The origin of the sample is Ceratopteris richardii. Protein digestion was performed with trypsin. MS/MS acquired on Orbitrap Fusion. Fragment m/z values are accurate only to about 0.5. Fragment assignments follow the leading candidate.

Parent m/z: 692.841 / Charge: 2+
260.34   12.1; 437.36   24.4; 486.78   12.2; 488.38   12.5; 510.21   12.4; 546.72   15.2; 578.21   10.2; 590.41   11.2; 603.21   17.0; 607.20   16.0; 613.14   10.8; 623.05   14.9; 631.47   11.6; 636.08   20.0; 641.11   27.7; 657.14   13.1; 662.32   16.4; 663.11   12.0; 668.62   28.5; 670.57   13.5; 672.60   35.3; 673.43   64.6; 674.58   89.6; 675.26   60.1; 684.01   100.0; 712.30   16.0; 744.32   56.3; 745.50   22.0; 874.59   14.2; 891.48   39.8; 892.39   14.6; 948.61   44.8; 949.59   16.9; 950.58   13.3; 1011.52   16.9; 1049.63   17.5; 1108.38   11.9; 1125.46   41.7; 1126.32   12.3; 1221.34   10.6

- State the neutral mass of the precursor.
  1383.667 Da, i.e. (m/z − 1.00728) × 2.

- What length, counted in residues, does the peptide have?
  13 residues.

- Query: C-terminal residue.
  Lysine, written K.

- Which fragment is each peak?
  y2 +IK	260.34
y4 +LD	488.38
y6 +GQ	673.43
y7 +A	744.32
y8 +F	891.48
y9 +G	948.61
y10 +T	1049.63
b6	641.11
b7 +A	712.30
b11	1125.46
b11-NH3	1108.38
b4 or y8-H2O^2+	437.36
precursor-H2O^2+	684.01
y7 isotope	745.50
y8 isotope	892.39
y9 isotope	949.59
b11 isotope	1126.32

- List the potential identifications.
  YGDTGFAGQLDIK
P(correct): 0.99